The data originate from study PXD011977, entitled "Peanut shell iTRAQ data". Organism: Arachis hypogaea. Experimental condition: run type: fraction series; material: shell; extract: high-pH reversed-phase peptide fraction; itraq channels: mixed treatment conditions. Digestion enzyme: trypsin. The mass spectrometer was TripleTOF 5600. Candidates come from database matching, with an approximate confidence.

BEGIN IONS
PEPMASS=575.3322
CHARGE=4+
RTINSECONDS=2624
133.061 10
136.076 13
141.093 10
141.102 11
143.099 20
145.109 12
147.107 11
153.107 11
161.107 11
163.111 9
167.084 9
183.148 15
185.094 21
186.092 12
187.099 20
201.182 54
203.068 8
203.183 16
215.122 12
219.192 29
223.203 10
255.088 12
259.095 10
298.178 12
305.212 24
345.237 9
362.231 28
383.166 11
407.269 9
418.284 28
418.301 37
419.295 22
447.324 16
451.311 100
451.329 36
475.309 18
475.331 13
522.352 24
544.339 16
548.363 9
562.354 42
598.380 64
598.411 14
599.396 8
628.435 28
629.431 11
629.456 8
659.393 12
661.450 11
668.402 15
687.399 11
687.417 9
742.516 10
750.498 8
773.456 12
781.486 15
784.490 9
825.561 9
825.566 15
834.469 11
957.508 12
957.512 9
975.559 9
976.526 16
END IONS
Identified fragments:
y1: 451.311
y2: 598.380
y4: 784.490
b1: 362.231
b2: 475.309
b3: 562.354
b4: 659.393
b5: 773.456
b7: 975.559
b3-H2O: 544.339
b7-H2O: 957.512
a2: 447.324
cleaved tag: 305.212
Candidate peptides:
- (+304.21)-GLSPNTTPSLLESVFK(+304.21) (near certain, 99%)
Elemental formula: C90[13C]14H172N24[15N]2O31
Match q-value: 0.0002
Measured neutral mass: 2297.300 Da